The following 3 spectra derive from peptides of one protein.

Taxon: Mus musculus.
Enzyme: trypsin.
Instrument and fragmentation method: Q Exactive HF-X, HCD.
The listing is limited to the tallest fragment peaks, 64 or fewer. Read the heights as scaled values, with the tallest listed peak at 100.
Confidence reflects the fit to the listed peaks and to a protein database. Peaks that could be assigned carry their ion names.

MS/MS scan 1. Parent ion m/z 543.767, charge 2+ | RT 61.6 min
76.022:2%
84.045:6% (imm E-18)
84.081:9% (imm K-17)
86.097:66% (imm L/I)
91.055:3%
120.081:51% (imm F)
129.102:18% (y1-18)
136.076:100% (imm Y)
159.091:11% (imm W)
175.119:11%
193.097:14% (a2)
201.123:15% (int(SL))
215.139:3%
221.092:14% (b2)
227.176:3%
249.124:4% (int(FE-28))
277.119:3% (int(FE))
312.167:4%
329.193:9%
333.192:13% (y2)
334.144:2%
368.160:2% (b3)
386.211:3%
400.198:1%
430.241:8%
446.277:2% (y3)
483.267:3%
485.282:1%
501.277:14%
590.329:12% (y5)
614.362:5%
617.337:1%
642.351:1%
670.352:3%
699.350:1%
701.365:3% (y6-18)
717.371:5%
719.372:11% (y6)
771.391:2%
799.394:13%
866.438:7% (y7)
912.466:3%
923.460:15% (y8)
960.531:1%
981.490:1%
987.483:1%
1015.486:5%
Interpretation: YGFEGSLWK [firm, 99%]
Apparently also in the isolation window: DLERGVEICIATPGR (3+, m/z 543.62): 175.119 = y1 | 329.193 = y3 | 430.241 = y4 | 501.277 = y5 | 614.362 = y6 | 670.352 = b6 | 717.371 = y7 | 799.394 = b7 | 1015.486 = b9

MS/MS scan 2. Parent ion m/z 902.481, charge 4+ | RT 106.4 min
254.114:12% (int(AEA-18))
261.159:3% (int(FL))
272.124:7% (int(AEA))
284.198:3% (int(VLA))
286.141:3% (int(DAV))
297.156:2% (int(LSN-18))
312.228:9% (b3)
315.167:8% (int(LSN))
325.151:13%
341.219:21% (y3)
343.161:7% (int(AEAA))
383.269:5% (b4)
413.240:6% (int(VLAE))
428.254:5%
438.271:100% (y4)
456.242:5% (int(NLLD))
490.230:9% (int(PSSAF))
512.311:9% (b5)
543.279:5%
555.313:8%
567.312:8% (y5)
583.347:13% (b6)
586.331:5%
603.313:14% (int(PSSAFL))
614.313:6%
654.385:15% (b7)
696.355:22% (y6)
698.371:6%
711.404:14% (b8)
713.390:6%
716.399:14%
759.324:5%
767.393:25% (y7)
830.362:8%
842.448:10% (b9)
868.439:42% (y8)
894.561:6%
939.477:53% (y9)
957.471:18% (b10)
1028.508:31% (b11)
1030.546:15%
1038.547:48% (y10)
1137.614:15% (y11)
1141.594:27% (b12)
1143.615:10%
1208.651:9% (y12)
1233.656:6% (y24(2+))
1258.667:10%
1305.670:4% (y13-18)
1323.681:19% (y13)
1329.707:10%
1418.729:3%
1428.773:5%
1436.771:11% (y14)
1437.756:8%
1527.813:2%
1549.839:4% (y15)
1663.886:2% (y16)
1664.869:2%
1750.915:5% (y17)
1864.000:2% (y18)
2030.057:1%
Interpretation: VVLAEAAGMDALPSSAFLLSNLLDAVVATAEEPPPK [firm, 99%]

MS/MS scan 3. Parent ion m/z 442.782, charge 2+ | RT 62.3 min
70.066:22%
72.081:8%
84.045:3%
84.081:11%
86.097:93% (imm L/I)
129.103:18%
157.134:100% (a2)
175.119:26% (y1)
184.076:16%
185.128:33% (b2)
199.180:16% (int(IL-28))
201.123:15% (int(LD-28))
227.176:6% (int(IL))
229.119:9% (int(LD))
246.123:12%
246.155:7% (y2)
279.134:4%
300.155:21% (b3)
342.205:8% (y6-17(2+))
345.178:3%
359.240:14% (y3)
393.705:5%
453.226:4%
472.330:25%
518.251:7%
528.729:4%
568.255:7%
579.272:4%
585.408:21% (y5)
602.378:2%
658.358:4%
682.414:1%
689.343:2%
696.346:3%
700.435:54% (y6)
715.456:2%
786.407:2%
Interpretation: ALDILLAR [firm, 99%]

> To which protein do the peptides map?
E3 ubiquitin-protein ligase TRIM71 (Trim71, Q1PSW8).

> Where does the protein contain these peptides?
VVLAEAAGMDALPSSAFLLSNLLDAVVATAEEPPPK (97-132), ALDILLAR (414-421), YGFEGSLWK (724-732).

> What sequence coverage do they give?
That is 53 of 855 residues, so 6%.